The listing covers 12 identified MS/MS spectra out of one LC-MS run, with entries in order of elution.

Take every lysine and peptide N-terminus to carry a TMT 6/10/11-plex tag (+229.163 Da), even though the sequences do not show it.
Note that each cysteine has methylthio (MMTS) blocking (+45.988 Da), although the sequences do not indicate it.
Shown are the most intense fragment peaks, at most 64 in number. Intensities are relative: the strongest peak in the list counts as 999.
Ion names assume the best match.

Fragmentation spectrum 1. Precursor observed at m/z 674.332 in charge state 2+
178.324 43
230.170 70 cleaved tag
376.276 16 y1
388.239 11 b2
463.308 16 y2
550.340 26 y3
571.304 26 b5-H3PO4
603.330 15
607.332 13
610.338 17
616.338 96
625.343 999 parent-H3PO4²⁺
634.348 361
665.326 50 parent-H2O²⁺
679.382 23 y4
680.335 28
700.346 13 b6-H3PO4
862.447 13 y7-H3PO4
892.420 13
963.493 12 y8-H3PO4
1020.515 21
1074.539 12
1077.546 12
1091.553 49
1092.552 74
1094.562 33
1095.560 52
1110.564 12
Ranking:
#1 GTGGS[Phospho]ESSK 99%
Modified residues: phosphorylation on S5; Order not shown by the fragments: G1-T2, G3-S5

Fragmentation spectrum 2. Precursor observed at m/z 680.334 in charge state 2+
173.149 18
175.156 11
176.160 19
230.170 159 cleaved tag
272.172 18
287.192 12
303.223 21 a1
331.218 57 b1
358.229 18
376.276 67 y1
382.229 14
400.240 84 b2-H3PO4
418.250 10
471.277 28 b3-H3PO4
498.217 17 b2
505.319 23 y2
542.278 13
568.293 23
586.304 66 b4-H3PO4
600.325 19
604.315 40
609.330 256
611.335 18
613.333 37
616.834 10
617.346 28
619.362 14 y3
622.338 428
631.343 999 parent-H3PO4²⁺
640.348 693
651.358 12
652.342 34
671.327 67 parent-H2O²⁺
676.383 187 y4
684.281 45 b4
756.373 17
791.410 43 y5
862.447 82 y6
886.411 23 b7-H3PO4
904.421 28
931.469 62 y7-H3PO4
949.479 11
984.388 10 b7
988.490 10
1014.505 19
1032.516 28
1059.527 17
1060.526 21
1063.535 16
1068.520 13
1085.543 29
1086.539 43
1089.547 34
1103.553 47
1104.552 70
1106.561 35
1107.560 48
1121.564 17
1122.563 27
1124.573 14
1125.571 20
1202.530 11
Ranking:
#1 TS[Phospho]ADGNEK 98%
Modified residues: phosphorylation on S2; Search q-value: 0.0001; Order not shown by the fragments: none

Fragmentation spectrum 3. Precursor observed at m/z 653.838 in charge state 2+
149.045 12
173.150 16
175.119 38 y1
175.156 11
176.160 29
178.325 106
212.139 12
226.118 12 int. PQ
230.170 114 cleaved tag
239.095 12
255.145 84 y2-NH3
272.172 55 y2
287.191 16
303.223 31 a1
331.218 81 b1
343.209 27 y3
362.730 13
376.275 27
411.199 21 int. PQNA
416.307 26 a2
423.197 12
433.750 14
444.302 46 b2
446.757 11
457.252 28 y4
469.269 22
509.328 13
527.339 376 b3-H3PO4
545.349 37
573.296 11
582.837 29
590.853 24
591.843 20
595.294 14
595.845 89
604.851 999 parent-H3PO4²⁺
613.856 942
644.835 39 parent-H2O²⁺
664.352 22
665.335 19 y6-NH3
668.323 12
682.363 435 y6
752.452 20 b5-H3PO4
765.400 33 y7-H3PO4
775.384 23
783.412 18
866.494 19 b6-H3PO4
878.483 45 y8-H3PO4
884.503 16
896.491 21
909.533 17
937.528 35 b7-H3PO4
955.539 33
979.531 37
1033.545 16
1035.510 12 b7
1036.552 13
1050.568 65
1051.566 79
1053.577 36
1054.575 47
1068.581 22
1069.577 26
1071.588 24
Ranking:
#1 TIT[Phospho]PQNAPR 99%
Modified residues: phosphorylation on T3; Order not shown by the fragments: P4-Q5

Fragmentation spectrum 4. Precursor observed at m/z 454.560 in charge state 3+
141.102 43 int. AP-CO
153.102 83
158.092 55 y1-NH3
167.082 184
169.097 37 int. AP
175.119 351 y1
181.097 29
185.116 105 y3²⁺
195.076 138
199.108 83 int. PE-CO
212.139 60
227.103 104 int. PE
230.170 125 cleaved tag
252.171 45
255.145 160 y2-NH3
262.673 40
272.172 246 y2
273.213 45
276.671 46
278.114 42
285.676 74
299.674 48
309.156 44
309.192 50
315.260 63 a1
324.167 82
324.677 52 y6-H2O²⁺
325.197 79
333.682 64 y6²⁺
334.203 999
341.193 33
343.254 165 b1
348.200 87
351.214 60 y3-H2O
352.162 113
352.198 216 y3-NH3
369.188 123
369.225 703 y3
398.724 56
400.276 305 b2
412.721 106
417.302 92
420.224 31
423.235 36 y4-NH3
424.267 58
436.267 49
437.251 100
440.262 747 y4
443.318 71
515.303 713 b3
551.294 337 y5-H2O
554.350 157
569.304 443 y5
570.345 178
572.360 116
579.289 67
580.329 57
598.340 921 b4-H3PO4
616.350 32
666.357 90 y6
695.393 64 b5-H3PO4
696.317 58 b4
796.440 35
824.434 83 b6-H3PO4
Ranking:
#1 LGDT[Phospho]PEAPPR 99%
Modified residues: phosphorylation on T4; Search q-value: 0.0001; Order not shown by the fragments: none

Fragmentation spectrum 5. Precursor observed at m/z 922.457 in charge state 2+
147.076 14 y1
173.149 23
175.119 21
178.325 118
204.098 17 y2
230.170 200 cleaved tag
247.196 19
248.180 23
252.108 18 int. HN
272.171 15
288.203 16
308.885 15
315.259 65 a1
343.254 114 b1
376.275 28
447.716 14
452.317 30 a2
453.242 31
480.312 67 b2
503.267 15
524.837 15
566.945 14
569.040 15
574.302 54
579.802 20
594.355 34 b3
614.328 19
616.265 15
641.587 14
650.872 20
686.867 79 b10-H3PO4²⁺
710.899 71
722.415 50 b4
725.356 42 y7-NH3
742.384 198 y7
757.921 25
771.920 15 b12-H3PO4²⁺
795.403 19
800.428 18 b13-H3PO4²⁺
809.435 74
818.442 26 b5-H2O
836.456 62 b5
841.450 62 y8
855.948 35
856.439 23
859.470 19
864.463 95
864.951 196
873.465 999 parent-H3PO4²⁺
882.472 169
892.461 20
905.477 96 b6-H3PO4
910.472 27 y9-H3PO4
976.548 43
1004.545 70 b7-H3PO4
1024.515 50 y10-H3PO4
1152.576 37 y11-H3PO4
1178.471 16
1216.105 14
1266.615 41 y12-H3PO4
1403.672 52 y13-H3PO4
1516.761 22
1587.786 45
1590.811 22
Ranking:
#1 LHNQNS[Phospho]VPRDGLGQ 99%
Modified residues: phosphorylation on S6; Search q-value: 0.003; Order not shown by the fragments: P8-L12

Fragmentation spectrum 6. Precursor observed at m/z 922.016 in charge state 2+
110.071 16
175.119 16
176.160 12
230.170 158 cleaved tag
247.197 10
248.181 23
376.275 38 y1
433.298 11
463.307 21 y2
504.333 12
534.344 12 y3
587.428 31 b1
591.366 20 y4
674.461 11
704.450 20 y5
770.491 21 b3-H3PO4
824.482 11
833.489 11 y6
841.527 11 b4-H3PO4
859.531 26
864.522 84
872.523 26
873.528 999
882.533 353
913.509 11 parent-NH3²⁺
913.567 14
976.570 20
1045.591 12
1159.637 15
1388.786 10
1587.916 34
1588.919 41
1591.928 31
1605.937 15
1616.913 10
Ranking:
#1 KNS[Phospho]AAELGASK 90%
Modified residues: phosphorylation on S3; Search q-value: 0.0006; Order not shown by the fragments: N2-A5

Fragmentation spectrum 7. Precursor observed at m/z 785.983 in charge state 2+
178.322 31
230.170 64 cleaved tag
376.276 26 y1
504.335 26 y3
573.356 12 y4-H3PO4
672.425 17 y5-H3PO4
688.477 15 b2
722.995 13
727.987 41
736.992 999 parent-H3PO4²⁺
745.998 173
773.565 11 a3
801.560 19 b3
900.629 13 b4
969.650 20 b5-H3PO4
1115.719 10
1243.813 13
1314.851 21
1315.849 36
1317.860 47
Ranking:
#1 TKIVS[Phospho]GAK 99%
Modified residues: phosphorylation on S5; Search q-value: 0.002; Order not shown by the fragments: T1-K2, G6-A7

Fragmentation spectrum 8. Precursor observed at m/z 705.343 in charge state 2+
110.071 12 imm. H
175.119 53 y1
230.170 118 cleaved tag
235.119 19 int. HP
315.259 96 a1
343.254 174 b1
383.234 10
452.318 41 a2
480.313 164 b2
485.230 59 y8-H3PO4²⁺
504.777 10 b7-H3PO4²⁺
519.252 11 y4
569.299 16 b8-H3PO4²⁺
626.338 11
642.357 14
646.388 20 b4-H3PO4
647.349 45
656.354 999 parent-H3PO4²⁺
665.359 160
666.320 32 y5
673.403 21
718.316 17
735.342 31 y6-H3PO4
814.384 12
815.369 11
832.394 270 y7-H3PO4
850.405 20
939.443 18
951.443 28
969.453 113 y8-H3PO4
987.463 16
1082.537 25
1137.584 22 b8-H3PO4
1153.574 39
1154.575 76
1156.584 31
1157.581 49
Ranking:
#1 IHPS[Phospho]FSQER 99%
Modified residues: phosphorylation on S4; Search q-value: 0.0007; Order not shown by the fragments: P3-S4, S6-E8

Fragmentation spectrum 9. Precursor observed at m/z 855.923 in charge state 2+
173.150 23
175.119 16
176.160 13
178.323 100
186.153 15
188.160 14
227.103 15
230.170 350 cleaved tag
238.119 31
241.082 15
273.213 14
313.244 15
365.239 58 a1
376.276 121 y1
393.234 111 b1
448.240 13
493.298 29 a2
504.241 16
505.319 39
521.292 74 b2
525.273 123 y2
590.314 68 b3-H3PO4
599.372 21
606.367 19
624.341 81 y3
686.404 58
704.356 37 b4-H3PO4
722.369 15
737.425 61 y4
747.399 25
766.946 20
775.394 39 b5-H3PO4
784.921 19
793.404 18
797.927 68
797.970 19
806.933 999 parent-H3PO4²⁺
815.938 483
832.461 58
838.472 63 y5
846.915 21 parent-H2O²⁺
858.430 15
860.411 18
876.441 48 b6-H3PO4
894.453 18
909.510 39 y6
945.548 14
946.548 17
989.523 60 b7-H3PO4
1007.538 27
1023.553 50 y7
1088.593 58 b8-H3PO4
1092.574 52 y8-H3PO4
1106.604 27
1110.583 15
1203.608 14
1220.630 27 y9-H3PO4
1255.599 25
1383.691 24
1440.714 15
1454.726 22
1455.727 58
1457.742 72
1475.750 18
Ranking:
#1 YQS[Phospho]NATLVCK 99%
Modified residues: phosphorylation on S3; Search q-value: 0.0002; Order not shown by the fragments: none

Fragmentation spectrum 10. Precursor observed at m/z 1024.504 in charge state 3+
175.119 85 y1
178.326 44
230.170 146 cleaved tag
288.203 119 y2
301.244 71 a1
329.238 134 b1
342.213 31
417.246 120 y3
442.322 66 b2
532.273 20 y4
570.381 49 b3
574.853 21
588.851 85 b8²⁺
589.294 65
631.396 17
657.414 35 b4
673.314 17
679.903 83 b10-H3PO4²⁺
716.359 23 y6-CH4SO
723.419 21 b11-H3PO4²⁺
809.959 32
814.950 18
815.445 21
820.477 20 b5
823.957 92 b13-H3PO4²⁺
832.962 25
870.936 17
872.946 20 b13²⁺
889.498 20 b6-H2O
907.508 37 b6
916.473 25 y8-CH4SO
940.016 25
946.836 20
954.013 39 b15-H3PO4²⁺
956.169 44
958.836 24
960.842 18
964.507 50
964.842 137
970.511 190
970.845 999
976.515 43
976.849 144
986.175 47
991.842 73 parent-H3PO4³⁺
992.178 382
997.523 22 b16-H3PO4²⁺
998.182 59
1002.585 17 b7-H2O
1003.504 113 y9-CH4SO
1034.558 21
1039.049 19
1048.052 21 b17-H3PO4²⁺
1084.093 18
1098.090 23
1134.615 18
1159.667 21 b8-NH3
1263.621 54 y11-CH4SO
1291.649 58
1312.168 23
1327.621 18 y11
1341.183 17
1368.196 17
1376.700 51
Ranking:
#1 VIQSYSIRIS[Phospho]SSNPYSTVTM[Oxidation]DELR 90%
#2 VIQSYSIRISS[Phospho]SNPYSTVTM[Oxidation]DELR 10%
These differ only in where the modification sits.
Modified residues: phosphorylation on S10 and oxidation on M20; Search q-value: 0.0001; Order not shown by the fragments: I7-R8, I9-N13, P14-M20

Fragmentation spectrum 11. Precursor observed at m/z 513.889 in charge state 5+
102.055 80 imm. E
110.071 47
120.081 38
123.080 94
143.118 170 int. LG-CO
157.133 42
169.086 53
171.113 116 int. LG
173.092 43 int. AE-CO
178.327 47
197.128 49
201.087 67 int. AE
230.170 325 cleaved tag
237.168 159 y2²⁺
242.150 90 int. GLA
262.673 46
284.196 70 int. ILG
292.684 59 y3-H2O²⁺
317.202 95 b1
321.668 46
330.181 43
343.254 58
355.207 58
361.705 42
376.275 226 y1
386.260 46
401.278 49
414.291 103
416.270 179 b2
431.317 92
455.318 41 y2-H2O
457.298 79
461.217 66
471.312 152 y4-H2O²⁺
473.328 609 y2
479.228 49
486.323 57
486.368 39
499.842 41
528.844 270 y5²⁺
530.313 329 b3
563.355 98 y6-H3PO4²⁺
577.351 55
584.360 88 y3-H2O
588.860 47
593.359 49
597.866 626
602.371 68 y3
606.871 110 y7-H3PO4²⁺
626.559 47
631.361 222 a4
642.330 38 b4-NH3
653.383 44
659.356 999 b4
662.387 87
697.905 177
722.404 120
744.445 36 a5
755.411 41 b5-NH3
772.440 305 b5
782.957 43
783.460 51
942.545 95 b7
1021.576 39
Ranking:
#1 SVNEILGLAESS[Phospho]PKEPK 95%
Modified residues: phosphorylation on S12; Order not shown by the fragments: L6-G7, L8-S12, P13-K14

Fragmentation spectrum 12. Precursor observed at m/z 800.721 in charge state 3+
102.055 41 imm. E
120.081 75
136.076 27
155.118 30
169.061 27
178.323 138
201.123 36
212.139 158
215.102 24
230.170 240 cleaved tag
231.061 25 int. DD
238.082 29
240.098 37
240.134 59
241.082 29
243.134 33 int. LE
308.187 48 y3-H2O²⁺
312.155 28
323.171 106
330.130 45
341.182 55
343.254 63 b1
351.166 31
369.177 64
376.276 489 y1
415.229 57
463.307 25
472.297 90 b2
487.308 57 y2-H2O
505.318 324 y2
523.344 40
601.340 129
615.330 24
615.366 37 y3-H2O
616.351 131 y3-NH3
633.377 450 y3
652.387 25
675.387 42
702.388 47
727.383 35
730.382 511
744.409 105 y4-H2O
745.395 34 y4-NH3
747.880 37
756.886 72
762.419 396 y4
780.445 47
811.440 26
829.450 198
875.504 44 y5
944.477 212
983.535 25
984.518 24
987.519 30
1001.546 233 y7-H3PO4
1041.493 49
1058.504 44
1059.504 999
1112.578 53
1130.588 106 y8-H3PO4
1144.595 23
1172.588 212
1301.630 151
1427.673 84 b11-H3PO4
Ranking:
#1 LEQQTDDLEGS[Phospho]LEQEK 99%
Modified residues: phosphorylation on S11; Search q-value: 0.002; Order not shown by the fragments: Q3-S11

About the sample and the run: Source organism: Mus musculus. Conditions of this sample: strain: C57BL/6J; material: quadriceps muscle; extract: TiO2 phosphopeptide enrichment (acetyl-lysine flow-through); sex: male; mixed groups: young, aged, aged + Corylin, pooled reference. The proteins underwent trypsin digestion. The instrument used was Orbitrap Fusion Lumos.